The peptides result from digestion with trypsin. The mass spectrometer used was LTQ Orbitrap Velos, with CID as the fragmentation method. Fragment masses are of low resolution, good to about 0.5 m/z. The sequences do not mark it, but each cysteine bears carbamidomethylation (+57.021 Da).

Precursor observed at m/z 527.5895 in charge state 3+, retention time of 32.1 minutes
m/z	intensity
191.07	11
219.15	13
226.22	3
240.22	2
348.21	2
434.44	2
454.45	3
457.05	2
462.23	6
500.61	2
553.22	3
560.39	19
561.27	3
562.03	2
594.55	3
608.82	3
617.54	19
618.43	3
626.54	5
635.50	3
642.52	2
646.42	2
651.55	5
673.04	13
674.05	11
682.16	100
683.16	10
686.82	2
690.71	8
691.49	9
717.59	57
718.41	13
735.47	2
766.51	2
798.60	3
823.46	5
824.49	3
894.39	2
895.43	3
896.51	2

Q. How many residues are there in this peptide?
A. Number of residues: 14.

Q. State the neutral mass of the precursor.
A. The calculation (m/z − 1.00728) × 3 returns 1579.747 Da.

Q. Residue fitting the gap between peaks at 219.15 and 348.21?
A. The separation is 129.06, consistent with glutamate (E) at residue mass 129.04.

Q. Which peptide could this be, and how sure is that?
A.
- FAENPKAGDEFVEK, 0.99

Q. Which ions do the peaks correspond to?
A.
a2 191.07
b2 219.15
b3 348.21
b4 462.23
y10 2+ 560.39
y11 2+ 617.54
y5 651.55
y12-H2O 2+ 673.04
y12 2+ 682.16
y13 2+ 717.59
y6 766.51
y7 823.46
y7 isotope 824.49
y8 894.39

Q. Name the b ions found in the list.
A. b2, b3 and b4.

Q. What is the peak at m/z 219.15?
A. Ion: b2. m/z: 219.15. Corresponds to the first 2 residues (FA), charge 1+.